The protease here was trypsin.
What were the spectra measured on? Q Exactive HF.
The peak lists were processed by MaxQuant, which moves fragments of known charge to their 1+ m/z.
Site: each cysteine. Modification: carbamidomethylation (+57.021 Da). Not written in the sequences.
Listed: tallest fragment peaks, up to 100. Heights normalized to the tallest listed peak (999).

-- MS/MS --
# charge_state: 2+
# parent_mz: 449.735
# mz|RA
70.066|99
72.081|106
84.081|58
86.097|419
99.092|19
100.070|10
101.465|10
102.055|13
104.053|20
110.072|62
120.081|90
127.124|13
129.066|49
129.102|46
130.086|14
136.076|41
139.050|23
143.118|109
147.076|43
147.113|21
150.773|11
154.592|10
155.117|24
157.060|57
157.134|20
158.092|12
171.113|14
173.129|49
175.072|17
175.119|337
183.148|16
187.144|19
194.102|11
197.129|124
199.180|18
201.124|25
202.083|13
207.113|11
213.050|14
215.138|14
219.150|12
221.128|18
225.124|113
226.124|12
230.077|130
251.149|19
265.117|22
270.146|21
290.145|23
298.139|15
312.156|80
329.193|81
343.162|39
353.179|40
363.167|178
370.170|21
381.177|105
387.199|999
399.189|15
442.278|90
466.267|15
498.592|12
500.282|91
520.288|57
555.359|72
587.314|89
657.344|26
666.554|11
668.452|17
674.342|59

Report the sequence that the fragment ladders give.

At charge 2+, a precursor m/z of 449.735 gives a neutral mass of 897.455 Da.

y series, reading in from the C-terminus, initial value water plus a proton (19.018):
y1 175.119: +156.101 = R
y2 290.145: +115.026 = D
y3 387.199: +97.054 = P
y4 500.282: +113.083 = L/I
y5 587.314: +87.032 = S
y6 674.342: +87.028 = S
Remaining mass between the last y ion and MH+: 224.12 = a gap, not read here

b ladder as read from the N-terminus, with a proton (1.007) as the base:
b? 225.124: +224.117 = a gap, not read here
b? 312.156: +87.032 = S
b? 399.189: +87.033 = S

Reading, N- to C-terminus: [224.117]SSLPDR (unresolved stretches are given as masses). Any L could be I.

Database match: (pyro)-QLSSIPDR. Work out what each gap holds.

Gap 224.117 -> (pyro)-QL (224.116)
The whole peptide comes to 897.456 Da, against 897.455 measured.

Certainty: very strong, 99%
Ion assignments: imm(P) (70.066); imm(L/I) (86.097); internal-SS-CO (147.076); internal-SS-H2O (157.060); y1-NH3 (158.092); internal-LS-CO (173.129); internal-SS (175.072); y1 (175.119); a2 (197.129); internal-LS (201.124); b2-H2O (207.113); b2 (225.124); y2 (290.145); b3 (312.156); y3-NH3 (370.170); b4-H2O (381.177); y3 (387.199); b4 (399.189); y4 (500.282); y5 (587.314); y6 (674.342)